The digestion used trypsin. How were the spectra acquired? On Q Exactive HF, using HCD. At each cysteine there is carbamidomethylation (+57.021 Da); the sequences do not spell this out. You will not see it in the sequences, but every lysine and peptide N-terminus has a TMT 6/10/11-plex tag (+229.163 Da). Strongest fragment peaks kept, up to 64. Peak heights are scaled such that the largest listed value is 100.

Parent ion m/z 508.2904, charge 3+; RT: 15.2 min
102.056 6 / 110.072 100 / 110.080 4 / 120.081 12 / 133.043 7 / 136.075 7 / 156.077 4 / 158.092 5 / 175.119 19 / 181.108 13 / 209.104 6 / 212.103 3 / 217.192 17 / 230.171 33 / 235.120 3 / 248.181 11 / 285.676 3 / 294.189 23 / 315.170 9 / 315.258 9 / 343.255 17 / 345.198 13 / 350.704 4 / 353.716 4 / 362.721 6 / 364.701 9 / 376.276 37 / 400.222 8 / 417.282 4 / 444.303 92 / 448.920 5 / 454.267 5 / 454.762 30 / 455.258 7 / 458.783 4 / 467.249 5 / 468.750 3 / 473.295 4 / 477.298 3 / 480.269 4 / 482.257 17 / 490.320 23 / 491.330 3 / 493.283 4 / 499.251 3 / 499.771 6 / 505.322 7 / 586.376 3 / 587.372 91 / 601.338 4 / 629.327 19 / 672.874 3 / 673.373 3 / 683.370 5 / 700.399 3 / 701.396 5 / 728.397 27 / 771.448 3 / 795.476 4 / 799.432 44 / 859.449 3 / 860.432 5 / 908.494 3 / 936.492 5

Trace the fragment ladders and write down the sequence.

The precursor at m/z 508.2904, charge 3+, has a neutral mass of 1521.849 Da.

We read the y series from the C-terminus, starting from water plus a proton (19.018):
y1 376.276: +357.258 = K(+229.16)
y2 490.320: +114.044 = N
y3 587.372: +97.052 = P
y5 795.476: +208.104 = maybe A + H; order not shown
Step from the final y ion to the whole peptide (MH+): 727.38 = a stretch that the mass alone does not identify

Reading the b ions from the N-terminus, with a proton (1.007) as the start:
b1 345.198: +344.191 = D with the terminal +229.16
b2 482.257: +137.059 = H
b3 629.327: +147.070 = F
b4 728.397: +99.070 = V
b5 799.432: +71.035 = A
b6 936.492: +137.060 = H
Gap between the last b ion and the whole peptide (MH+, less water): 568.35 = a stretch that the mass alone does not identify

This spectrum was matched to DHFVAHPNK, which has a computed mass of 1521.846 Da.

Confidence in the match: confident
Assignments: 110.072: imm(H), 587.372: y3, 799.432: b5, 376.276: y1, 230.171: cleaved tag, 728.397: b4, 490.320: y2, 294.189: y3++, 629.327: b3, 482.257: b2, 345.198: b1, 181.108: int. AH-CO, 120.081: imm(F), 315.170: b3++, 364.701: b4++, 400.222: b5++, 362.721: y4++, 209.104: int. AH, 454.267: a2, 936.492: b6, 601.338: a3, 795.476: y5, 473.295: y2-NH3, 285.676: y3-NH3++, 908.494: a6, 468.750: b6++, 212.103: int. PN, 235.120: int. HP, 700.399: a4